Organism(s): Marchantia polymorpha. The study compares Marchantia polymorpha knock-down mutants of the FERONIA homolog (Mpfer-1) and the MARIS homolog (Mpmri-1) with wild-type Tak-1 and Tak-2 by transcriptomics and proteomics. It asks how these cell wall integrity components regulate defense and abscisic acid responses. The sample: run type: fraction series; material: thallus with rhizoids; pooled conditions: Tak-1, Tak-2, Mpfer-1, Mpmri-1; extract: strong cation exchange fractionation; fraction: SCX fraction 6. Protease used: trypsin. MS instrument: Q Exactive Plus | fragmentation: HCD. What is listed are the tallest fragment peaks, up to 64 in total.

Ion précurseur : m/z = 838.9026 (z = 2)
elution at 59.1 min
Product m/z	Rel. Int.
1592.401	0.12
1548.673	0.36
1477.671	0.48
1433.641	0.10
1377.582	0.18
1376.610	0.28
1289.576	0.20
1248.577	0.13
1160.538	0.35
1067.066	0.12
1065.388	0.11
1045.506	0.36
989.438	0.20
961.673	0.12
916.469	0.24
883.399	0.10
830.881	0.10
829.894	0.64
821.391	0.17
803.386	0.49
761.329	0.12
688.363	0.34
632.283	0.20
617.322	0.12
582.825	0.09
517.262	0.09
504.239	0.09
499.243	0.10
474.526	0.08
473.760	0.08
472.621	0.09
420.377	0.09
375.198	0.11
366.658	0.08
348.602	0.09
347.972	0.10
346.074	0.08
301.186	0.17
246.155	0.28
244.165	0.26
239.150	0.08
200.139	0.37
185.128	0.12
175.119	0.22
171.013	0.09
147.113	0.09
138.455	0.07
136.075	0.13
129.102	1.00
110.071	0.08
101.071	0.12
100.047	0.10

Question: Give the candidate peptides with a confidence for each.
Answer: KATSEDEIDALEEAR (very high, 99%)

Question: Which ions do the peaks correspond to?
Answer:
  175.119 y1
  246.155 y2
  375.198 y3
  504.239 y4
  617.322 y5
  688.363 y6
  803.386 y7
  916.469 y8
  1045.506 y9
  1160.538 y10
  1289.576 y11
  1376.610 y12
  1477.671 y13
  200.139 b2
  301.186 b3
  517.262 b5
  632.283 b6
  761.329 b7
  989.438 b9
  499.243 b5-H2O
  829.894 precursor-H2O^2
  185.128 internal AL

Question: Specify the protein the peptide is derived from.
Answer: AAA+ ATPase domain-containing protein (Mp_5g22990, A0AAF6BLB7), residues 643 to 657 (other genes whose proteins hold it: 1).

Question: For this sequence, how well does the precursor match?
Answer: Theory gives m/z 838.9023; the error is then +0.3 ppm.